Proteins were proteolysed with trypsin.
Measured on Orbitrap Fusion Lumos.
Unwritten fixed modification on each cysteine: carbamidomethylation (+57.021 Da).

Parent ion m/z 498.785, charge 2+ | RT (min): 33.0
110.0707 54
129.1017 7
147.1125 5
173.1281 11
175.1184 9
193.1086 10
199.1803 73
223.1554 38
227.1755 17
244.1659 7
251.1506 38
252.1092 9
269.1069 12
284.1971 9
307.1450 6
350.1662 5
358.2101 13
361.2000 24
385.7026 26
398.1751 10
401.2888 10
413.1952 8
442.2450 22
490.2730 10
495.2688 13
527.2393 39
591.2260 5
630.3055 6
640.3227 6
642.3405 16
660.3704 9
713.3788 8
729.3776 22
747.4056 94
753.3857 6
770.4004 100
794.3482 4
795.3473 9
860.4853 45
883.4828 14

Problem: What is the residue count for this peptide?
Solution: Number of residues: 9.

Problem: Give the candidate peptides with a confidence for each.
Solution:
#1 LLGAFHNPK (confidence 99%)

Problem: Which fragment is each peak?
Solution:
ion	m/z
immonium H	110.0707
y1-18	129.1017
y1	147.1125
a2	199.1803
b2	227.1755
y2	244.1659
HN internal	252.1092
b3	284.1971
y3	358.2101
y7^2	385.7026
GAFH internal	413.1952
y8^2	442.2450
precursor-17^2	490.2730
y4	495.2688
y5	642.3405
y6	713.3788
y7	770.4004
y8	883.4828
Probable co-eluting peptide: HLSSGDLLR (2+, m/z 499.27): y1 175.1184, b2 251.1506, y3 401.2888, y6 660.3704, y7 747.4056, y8 860.4853